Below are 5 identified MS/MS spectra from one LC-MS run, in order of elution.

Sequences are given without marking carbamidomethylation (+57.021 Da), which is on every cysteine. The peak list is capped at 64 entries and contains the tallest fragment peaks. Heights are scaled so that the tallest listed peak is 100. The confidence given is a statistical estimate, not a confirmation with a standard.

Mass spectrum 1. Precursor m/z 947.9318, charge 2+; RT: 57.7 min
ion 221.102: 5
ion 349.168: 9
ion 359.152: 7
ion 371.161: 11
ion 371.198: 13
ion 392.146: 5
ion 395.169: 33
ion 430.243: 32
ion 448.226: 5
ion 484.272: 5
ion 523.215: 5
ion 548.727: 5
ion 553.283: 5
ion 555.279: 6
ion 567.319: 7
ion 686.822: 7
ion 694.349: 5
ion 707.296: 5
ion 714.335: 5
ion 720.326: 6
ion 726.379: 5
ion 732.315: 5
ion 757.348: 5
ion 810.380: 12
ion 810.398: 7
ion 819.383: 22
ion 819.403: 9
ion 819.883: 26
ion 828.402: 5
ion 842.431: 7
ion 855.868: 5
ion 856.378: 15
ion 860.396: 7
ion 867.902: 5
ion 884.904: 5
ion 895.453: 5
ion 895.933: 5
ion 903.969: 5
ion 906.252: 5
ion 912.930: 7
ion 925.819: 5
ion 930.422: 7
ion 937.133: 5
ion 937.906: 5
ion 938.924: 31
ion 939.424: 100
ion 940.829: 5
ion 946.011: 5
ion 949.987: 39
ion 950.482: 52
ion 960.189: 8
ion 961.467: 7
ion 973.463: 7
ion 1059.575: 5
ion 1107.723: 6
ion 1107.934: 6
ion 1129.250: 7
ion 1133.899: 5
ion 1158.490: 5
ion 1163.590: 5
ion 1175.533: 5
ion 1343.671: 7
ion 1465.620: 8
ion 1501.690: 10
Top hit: QEHPDLSEVEWDPTGR
Conf.: 0.90
Mass error: -0.1 ppm
Bonds covered: 5 of 15
Order not shown by the fragments: Q1-E2, P4-L6, S7-V9, E10-D12, P13-R16
Peak annotations:
ion 221.102: 5 = unassigned
ion 349.168: 9 = unassigned
ion 359.152: 7 = unassigned
ion 371.161: 11 = unassigned
ion 371.198: 13 = unassigned
ion 392.146: 5 = unassigned
ion 395.169: 33 = b3
ion 430.243: 32 = y4
ion 448.226: 5 = unassigned
ion 484.272: 5 = unassigned
ion 523.215: 5 = unassigned
ion 548.727: 5 = unassigned
ion 553.283: 5 = unassigned
ion 555.279: 6 = unassigned
ion 567.319: 7 = unassigned
ion 686.822: 7 = unassigned
ion 694.349: 5 = unassigned
ion 707.296: 5 = unassigned
ion 714.335: 5 = unassigned
ion 720.326: 6 = b6
ion 726.379: 5 = unassigned
ion 732.315: 5 = unassigned
ion 757.348: 5 = unassigned
ion 810.380: 12 = y14-H2O++
ion 810.398: 7 = unassigned
ion 819.383: 22 = y14++
ion 819.403: 9 = unassigned
ion 819.883: 26 = y14++ 13C
ion 828.402: 5 = unassigned
ion 842.431: 7 = unassigned
ion 855.868: 5 = unassigned
ion 856.378: 15 = unassigned
ion 860.396: 7 = y7
ion 867.902: 5 = unassigned
ion 884.904: 5 = unassigned
ion 895.453: 5 = unassigned
ion 895.933: 5 = unassigned
ion 903.969: 5 = unassigned
ion 906.252: 5 = unassigned
ion 912.930: 7 = unassigned
ion 925.819: 5 = unassigned
ion 930.422: 7 = unassigned
ion 937.133: 5 = unassigned
ion 937.906: 5 = unassigned
ion 938.924: 31 = precursor-H2O++
ion 939.424: 100 = precursor-NH3++
ion 940.829: 5 = unassigned
ion 946.011: 5 = unassigned
ion 949.987: 39 = unassigned
ion 950.482: 52 = unassigned
ion 960.189: 8 = unassigned
ion 961.467: 7 = unassigned
ion 973.463: 7 = unassigned
ion 1059.575: 5 = unassigned
ion 1107.723: 6 = unassigned
ion 1107.934: 6 = unassigned
ion 1129.250: 7 = unassigned
ion 1133.899: 5 = unassigned
ion 1158.490: 5 = y10-NH3
ion 1163.590: 5 = unassigned
ion 1175.533: 5 = y10
ion 1343.671: 7 = unassigned
ion 1465.620: 8 = b12
ion 1501.690: 10 = unassigned

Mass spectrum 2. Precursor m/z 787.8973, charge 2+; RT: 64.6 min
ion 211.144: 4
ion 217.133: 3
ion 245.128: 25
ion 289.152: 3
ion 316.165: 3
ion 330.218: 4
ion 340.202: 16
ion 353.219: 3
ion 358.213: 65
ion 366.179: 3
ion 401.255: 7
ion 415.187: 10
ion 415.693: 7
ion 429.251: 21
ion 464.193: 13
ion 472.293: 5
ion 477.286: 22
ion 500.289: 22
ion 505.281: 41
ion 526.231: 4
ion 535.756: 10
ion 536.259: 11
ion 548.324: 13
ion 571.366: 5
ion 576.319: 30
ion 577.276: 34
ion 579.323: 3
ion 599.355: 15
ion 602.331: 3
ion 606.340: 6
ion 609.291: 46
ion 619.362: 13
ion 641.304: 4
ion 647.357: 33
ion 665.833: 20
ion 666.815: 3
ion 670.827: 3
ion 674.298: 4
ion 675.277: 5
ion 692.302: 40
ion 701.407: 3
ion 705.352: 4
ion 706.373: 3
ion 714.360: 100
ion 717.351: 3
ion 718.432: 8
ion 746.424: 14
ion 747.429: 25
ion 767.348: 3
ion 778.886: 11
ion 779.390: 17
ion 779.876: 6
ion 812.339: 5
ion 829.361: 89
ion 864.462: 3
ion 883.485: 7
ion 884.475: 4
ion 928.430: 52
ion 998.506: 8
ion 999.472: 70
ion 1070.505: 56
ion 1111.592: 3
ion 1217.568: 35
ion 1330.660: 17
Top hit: FPLFAAVHDICER
Conf.: 0.99
Mass error: +5.7 ppm
Bonds covered: 10 of 12
Order not shown by the fragments: C11-R13
Peak annotations:
ion 211.144: 4 = internal-PL
ion 217.133: 3 = a2
ion 245.128: 25 = b2
ion 289.152: 3 = unassigned
ion 316.165: 3 = unassigned
ion 330.218: 4 = a3
ion 340.202: 16 = b3-H2O
ion 353.219: 3 = unassigned
ion 358.213: 65 = b3
ion 366.179: 3 = internal-HDI
ion 401.255: 7 = unassigned
ion 415.187: 10 = y6++
ion 415.693: 7 = unassigned
ion 429.251: 21 = internal-PLFA
ion 464.193: 13 = y3
ion 472.293: 5 = unassigned
ion 477.286: 22 = a4
ion 500.289: 22 = internal-PLFAA
ion 505.281: 41 = b4
ion 526.231: 4 = unassigned
ion 535.756: 10 = y9++
ion 536.259: 11 = y9++ 13C
ion 548.324: 13 = a5
ion 571.366: 5 = unassigned
ion 576.319: 30 = b5
ion 577.276: 34 = y4
ion 579.323: 3 = unassigned
ion 599.355: 15 = internal-PLFAAV
ion 602.331: 3 = unassigned
ion 606.340: 6 = unassigned
ion 609.291: 46 = y10++
ion 619.362: 13 = a6
ion 641.304: 4 = unassigned
ion 647.357: 33 = b6
ion 665.833: 20 = y11++
ion 666.815: 3 = unassigned
ion 670.827: 3 = unassigned
ion 674.298: 4 = y5-H2O
ion 675.277: 5 = y5-NH3
ion 692.302: 40 = y5
ion 701.407: 3 = unassigned
ion 705.352: 4 = y12-H2O++
ion 706.373: 3 = unassigned
ion 714.360: 100 = y12++
ion 717.351: 3 = unassigned
ion 718.432: 8 = a7
ion 746.424: 14 = b7
ion 747.429: 25 = unassigned
ion 767.348: 3 = unassigned
ion 778.886: 11 = precursor-H2O++
ion 779.390: 17 = precursor-H2O++ 13C
ion 779.876: 6 = unassigned
ion 812.339: 5 = y6-NH3
ion 829.361: 89 = y6
ion 864.462: 3 = unassigned
ion 883.485: 7 = b8
ion 884.475: 4 = unassigned
ion 928.430: 52 = y7
ion 998.506: 8 = b9
ion 999.472: 70 = y8
ion 1070.505: 56 = y9
ion 1111.592: 3 = b10
ion 1217.568: 35 = y10
ion 1330.660: 17 = y11

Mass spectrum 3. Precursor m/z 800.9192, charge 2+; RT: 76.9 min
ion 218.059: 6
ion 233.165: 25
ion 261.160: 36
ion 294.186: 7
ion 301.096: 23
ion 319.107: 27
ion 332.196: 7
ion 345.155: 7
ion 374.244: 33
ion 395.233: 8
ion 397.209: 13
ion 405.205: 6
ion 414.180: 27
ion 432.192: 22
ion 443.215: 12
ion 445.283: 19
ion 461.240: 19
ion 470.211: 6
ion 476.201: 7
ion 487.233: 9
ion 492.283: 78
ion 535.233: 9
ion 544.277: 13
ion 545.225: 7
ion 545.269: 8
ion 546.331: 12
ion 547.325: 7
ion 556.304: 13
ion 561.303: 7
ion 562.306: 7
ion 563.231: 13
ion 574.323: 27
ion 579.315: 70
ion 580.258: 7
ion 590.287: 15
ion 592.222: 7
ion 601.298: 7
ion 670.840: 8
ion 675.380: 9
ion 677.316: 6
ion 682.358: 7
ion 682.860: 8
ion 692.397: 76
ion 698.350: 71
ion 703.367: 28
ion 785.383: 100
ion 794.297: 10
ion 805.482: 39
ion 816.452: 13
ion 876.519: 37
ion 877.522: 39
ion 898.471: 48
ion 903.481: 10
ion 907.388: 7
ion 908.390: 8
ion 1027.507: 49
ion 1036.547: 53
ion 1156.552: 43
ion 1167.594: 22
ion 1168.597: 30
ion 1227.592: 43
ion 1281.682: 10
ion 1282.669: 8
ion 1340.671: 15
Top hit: FLLAEEISPGFYSK
Conf.: 0.99
Mass error: +3.4 ppm
Bonds covered: 10 of 13
Order not shown by the fragments: F1-L2, Y12-K14
Peak annotations:
ion 218.059: 6 = unassigned
ion 233.165: 25 = a2
ion 261.160: 36 = b2
ion 294.186: 7 = unassigned
ion 301.096: 23 = unassigned
ion 319.107: 27 = unassigned
ion 332.196: 7 = unassigned
ion 345.155: 7 = unassigned
ion 374.244: 33 = b3
ion 395.233: 8 = unassigned
ion 397.209: 13 = y3
ion 405.205: 6 = unassigned
ion 414.180: 27 = unassigned
ion 432.192: 22 = unassigned
ion 443.215: 12 = internal-LAEE
ion 445.283: 19 = b4
ion 461.240: 19 = unassigned
ion 470.211: 6 = unassigned
ion 476.201: 7 = unassigned
ion 487.233: 9 = unassigned
ion 492.283: 78 = unassigned
ion 535.233: 9 = unassigned
ion 544.277: 13 = y4
ion 545.225: 7 = unassigned
ion 545.269: 8 = unassigned
ion 546.331: 12 = a5
ion 547.325: 7 = unassigned
ion 556.304: 13 = unassigned
ion 561.303: 7 = unassigned
ion 562.306: 7 = unassigned
ion 563.231: 13 = unassigned
ion 574.323: 27 = b5
ion 579.315: 70 = unassigned
ion 580.258: 7 = unassigned
ion 590.287: 15 = unassigned
ion 592.222: 7 = unassigned
ion 601.298: 7 = y5
ion 670.840: 8 = y12++
ion 675.380: 9 = unassigned
ion 677.316: 6 = unassigned
ion 682.358: 7 = unassigned
ion 682.860: 8 = unassigned
ion 692.397: 76 = unassigned
ion 698.350: 71 = y6
ion 703.367: 28 = b6
ion 785.383: 100 = y7
ion 794.297: 10 = unassigned
ion 805.482: 39 = unassigned
ion 816.452: 13 = b7
ion 876.519: 37 = unassigned
ion 877.522: 39 = unassigned
ion 898.471: 48 = y8
ion 903.481: 10 = b8
ion 907.388: 7 = unassigned
ion 908.390: 8 = unassigned
ion 1027.507: 49 = y9
ion 1036.547: 53 = unassigned
ion 1156.552: 43 = y10
ion 1167.594: 22 = unassigned
ion 1168.597: 30 = unassigned
ion 1227.592: 43 = y11
ion 1281.682: 10 = unassigned
ion 1282.669: 8 = unassigned
ion 1340.671: 15 = y12
Likely co-fragmented peptide: GCTLMCAILSPTFK, 2+, precursor 799.89. Ions: b2 = 218.059 | b3 = 319.107 | b4 = 432.192 | y4 = 492.283 | b5 = 563.231 | y5 = 579.315 | y6 = 692.397 | b7 = 794.297 | y7 = 805.482 | y8 = 876.519 | b8 = 907.388 | y9 = 1036.547 | y10 = 1167.594

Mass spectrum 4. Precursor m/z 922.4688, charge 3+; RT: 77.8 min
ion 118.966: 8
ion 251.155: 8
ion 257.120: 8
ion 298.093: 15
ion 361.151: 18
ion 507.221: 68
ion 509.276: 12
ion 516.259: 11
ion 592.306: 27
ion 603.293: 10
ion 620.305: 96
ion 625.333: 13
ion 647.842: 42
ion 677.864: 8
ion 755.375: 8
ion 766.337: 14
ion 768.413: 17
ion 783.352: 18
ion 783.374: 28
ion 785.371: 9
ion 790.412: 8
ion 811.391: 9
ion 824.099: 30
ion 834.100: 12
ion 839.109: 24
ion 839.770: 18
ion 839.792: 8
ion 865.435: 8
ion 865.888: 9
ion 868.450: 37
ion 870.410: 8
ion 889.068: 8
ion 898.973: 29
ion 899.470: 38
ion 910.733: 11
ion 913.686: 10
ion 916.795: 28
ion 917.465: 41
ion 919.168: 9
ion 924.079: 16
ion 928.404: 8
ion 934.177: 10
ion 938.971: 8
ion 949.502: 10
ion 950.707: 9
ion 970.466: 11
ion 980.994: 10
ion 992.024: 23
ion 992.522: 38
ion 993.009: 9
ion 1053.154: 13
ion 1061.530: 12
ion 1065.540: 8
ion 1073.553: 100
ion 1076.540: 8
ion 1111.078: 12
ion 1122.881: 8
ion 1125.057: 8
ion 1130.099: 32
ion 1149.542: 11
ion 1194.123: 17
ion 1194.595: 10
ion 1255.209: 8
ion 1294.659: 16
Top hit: YSQQIYSVNFQLPETQALHLETR
Conf.: 0.90
Mass error: +0.9 ppm
Bonds covered: 9 of 22
Order not shown by the fragments: Y1-S2, N9-F10, Q11-L12, P13-R23
Peak annotations:
ion 118.966: 8 = unassigned
ion 251.155: 8 = unassigned
ion 257.120: 8 = unassigned
ion 298.093: 15 = unassigned
ion 361.151: 18 = b3-H2O
ion 507.221: 68 = b4
ion 509.276: 12 = unassigned
ion 516.259: 11 = unassigned
ion 592.306: 27 = a5
ion 603.293: 10 = unassigned
ion 620.305: 96 = b5
ion 625.333: 13 = unassigned
ion 647.842: 42 = y11++
ion 677.864: 8 = unassigned
ion 755.375: 8 = a6
ion 766.337: 14 = b6-NH3
ion 768.413: 17 = y13++
ion 783.352: 18 = unassigned
ion 783.374: 28 = b6
ion 785.371: 9 = unassigned
ion 790.412: 8 = unassigned
ion 811.391: 9 = unassigned
ion 824.099: 30 = unassigned
ion 834.100: 12 = unassigned
ion 839.109: 24 = y21+++
ion 839.770: 18 = unassigned
ion 839.792: 8 = unassigned
ion 865.435: 8 = unassigned
ion 865.888: 9 = unassigned
ion 868.450: 37 = unassigned
ion 870.410: 8 = b7
ion 889.068: 8 = unassigned
ion 898.973: 29 = y15++
ion 899.470: 38 = y15++ 13C
ion 910.733: 11 = unassigned
ion 913.686: 10 = unassigned
ion 916.795: 28 = precursor-NH3+++
ion 917.465: 41 = unassigned
ion 919.168: 9 = unassigned
ion 924.079: 16 = unassigned
ion 928.404: 8 = unassigned
ion 934.177: 10 = unassigned
ion 938.971: 8 = unassigned
ion 949.502: 10 = unassigned
ion 950.707: 9 = unassigned
ion 970.466: 11 = unassigned
ion 980.994: 10 = unassigned
ion 992.024: 23 = y17++
ion 992.522: 38 = y17++ 13C
ion 993.009: 9 = unassigned
ion 1053.154: 13 = unassigned
ion 1061.530: 12 = unassigned
ion 1065.540: 8 = unassigned
ion 1073.553: 100 = y18++
ion 1076.540: 8 = unassigned
ion 1111.078: 12 = unassigned
ion 1122.881: 8 = unassigned
ion 1125.057: 8 = unassigned
ion 1130.099: 32 = y19++
ion 1149.542: 11 = unassigned
ion 1194.123: 17 = y20++
ion 1194.595: 10 = unassigned
ion 1255.209: 8 = unassigned
ion 1294.659: 16 = unassigned

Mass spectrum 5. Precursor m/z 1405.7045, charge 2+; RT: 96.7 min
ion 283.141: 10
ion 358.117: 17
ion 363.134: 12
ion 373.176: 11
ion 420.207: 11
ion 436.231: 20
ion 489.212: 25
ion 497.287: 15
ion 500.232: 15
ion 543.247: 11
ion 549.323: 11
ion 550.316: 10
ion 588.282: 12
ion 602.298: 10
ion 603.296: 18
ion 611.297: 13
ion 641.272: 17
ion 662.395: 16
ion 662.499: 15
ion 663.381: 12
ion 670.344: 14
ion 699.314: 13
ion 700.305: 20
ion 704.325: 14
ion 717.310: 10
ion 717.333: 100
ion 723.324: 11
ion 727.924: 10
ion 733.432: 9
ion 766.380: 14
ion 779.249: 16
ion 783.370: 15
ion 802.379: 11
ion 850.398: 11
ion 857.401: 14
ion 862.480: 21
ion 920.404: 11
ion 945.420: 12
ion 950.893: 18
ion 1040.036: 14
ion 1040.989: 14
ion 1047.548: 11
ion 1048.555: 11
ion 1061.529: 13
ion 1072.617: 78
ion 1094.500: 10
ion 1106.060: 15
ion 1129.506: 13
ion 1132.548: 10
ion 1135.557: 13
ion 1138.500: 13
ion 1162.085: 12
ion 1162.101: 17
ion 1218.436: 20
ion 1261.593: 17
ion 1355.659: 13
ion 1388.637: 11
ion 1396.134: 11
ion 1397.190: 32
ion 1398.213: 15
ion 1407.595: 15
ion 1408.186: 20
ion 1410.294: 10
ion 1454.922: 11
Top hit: QCSILDPEWNNPQGVPIEAIIFGGR
Conf.: 0.90
Mass error: +3.1 ppm
Bonds covered: 10 of 24
Order not shown by the fragments: Q1-I4, P7-W9, N10-V15, P16-I17, F22-R25
Peak annotations:
ion 283.141: 10 = internal-PQG
ion 358.117: 17 = b3-H2O
ion 363.134: 12 = unassigned
ion 373.176: 11 = unassigned
ion 420.207: 11 = unassigned
ion 436.231: 20 = y4
ion 489.212: 25 = b4
ion 497.287: 15 = unassigned
ion 500.232: 15 = unassigned
ion 543.247: 11 = unassigned
ion 549.323: 11 = y5
ion 550.316: 10 = unassigned
ion 588.282: 12 = unassigned
ion 602.298: 10 = b5
ion 603.296: 18 = unassigned
ion 611.297: 13 = unassigned
ion 641.272: 17 = internal-PEWNN
ion 662.395: 16 = y6
ion 662.499: 15 = unassigned
ion 663.381: 12 = unassigned
ion 670.344: 14 = unassigned
ion 699.314: 13 = b6-H2O
ion 700.305: 20 = b6-NH3
ion 704.325: 14 = unassigned
ion 717.310: 10 = unassigned
ion 717.333: 100 = b6
ion 723.324: 11 = unassigned
ion 727.924: 10 = unassigned
ion 733.432: 9 = y7
ion 766.380: 14 = unassigned
ion 779.249: 16 = unassigned
ion 783.370: 15 = unassigned
ion 802.379: 11 = unassigned
ion 850.398: 11 = unassigned
ion 857.401: 14 = unassigned
ion 862.480: 21 = y8
ion 920.404: 11 = unassigned
ion 945.420: 12 = unassigned
ion 950.893: 18 = unassigned
ion 1040.036: 14 = unassigned
ion 1040.989: 14 = unassigned
ion 1047.548: 11 = y19++
ion 1048.555: 11 = unassigned
ion 1061.529: 13 = unassigned
ion 1072.617: 78 = y10
ion 1094.500: 10 = unassigned
ion 1106.060: 15 = unassigned
ion 1129.506: 13 = b9
ion 1132.548: 10 = unassigned
ion 1135.557: 13 = unassigned
ion 1138.500: 13 = unassigned
ion 1162.085: 12 = unassigned
ion 1162.101: 17 = unassigned
ion 1218.436: 20 = unassigned
ion 1261.593: 17 = unassigned
ion 1355.659: 13 = unassigned
ion 1388.637: 11 = unassigned
ion 1396.134: 11 = unassigned
ion 1397.190: 32 = precursor-NH3++
ion 1398.213: 15 = unassigned
ion 1407.595: 15 = unassigned
ion 1408.186: 20 = unassigned
ion 1410.294: 10 = unassigned
ion 1454.922: 11 = unassigned

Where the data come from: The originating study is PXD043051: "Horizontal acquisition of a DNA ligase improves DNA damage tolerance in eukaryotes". The sample was prepared from Adineta vaga. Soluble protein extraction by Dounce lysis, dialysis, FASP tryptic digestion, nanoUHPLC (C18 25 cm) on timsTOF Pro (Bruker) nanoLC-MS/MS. The digest was prepared with trypsin. Data were collected on timsTOF Pro.